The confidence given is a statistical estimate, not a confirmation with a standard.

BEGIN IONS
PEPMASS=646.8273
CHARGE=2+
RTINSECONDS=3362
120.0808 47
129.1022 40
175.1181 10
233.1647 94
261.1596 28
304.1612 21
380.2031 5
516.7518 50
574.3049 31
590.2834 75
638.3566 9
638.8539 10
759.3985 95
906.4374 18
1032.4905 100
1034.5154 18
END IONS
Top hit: LFGSEPTKEER (confidence 99%)
Modified residues: none | Formula: C56H89N15O20 | Calculated monoisotopic mass: 1291.6408 Da | Precursor mass error: -0.6 ppm | Explained intensity: 81% | Backbone bonds with an ion: 5 of 10 | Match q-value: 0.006 | Neutral mass: 1291.640 Da
Fragment ions: y9 at 1032.4905; y6 at 759.3985; a2 at 233.1647; y10++ at 590.2834; y9++ at 516.7518; F immonium at 120.0808; b2 at 261.1596; y2 at 304.1612; y1 at 175.1181; y6++ at 380.2031

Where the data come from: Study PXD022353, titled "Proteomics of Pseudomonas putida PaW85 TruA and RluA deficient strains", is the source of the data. Taxonomy: Pseudomonas putida KT2440. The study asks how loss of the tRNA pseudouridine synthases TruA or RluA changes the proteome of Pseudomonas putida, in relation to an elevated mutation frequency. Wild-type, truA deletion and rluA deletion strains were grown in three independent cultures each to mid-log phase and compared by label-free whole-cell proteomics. Conditions of this sample: strain: PaW85 (KT2440 isogenic); material: whole cells; genotype: rluA deletion; medium: M9 glucose + casamino acids; time: mid-log phase. Enzymatic digestion was performed using trypsin. The mass spectrometer was LTQ Orbitrap XL.